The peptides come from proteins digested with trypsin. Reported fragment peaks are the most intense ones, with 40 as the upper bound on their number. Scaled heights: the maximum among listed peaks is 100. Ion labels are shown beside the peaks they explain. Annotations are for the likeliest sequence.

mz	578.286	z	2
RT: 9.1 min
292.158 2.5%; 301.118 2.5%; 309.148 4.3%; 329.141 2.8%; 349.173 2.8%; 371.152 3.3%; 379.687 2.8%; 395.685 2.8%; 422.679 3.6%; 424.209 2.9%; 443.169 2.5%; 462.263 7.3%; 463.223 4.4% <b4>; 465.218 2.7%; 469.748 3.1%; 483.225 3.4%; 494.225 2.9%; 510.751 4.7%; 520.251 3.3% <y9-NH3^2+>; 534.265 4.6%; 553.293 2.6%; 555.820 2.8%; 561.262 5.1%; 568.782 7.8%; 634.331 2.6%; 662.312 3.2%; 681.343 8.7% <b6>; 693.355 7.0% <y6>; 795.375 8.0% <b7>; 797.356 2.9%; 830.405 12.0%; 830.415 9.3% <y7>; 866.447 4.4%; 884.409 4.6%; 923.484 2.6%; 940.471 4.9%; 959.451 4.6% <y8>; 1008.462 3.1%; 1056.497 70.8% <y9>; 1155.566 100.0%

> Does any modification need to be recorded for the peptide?
No modification to report.

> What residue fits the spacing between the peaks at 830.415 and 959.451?
Here the gap is 129.036, a match for glutamate (E) with its residue mass of 129.043.

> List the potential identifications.
VPEHFANVDK, 0.98

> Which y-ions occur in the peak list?
y6, y7, y8 and y9.

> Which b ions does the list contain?
b4, b6 and b7.

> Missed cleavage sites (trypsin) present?
Count: 0.

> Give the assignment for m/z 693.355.
At m/z 693.355: y6, corresponding to the last 6 residues (FANVDK), charge 1+.